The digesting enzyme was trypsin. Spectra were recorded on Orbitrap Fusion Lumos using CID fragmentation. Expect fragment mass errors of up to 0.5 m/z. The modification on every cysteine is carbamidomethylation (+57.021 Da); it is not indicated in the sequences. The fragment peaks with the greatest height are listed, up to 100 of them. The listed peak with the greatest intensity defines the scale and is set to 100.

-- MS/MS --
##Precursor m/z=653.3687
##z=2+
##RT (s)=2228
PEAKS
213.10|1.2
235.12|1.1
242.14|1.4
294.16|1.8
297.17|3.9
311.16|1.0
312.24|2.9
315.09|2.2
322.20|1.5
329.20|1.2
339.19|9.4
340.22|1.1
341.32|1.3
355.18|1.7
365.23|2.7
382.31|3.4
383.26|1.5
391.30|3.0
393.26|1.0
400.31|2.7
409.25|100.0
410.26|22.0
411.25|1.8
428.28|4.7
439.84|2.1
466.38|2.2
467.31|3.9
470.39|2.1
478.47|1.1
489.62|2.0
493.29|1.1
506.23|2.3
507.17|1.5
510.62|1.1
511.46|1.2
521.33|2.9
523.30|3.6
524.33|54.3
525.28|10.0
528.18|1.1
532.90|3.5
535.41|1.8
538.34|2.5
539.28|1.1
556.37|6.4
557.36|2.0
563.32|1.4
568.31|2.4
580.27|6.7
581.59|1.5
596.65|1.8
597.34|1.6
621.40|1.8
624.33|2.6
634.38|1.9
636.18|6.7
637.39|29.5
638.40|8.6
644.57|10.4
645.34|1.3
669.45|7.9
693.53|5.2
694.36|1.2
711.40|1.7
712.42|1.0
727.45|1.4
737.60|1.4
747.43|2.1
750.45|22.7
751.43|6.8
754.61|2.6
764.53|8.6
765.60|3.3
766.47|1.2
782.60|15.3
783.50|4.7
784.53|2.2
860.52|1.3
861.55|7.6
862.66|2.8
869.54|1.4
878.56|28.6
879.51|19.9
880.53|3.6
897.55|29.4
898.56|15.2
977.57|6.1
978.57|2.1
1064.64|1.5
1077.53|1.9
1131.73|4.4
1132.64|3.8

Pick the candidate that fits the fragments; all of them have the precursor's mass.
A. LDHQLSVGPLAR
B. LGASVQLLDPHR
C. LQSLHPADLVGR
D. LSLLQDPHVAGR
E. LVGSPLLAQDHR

B.

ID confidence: 99%
Fragment matches:
| m/z | ion |
|---|---|
| 312.24 | y2 |
| 391.30 | y3-H2O |
| 400.31 | a5 |
| 409.25 | y3 |
| 428.28 | b5 |
| 439.84 | y7²⁺ |
| 506.23 | y4-H2O |
| 524.33 | y4 |
| 525.28 | y4 iso1 |
| 532.90 | y9²⁺ |
| 538.34 | b6-H2O |
| 556.37 | b6 |
| 557.36 | b6 iso1 |
| 568.31 | y10²⁺ |
| 637.39 | y5 |
| 638.40 | y5 iso1 |
| 644.57 | p-H2O²⁺ |
| 669.45 | b7 |
| 750.45 | y6 |
| 751.43 | y6 iso1 |
| 754.61 | a8 |
| 764.53 | b8-H2O |
| 782.60 | b8 |
| 783.50 | b8 iso1 |
| 861.55 | y7-NH3 |
| 862.66 | y7-NH3 iso1 |
| 878.56 | y7 |
| 897.55 | b9 |
| 898.56 | b9 iso1 |
| 1131.73 | b11 |
| 1132.64 | b11 iso1 |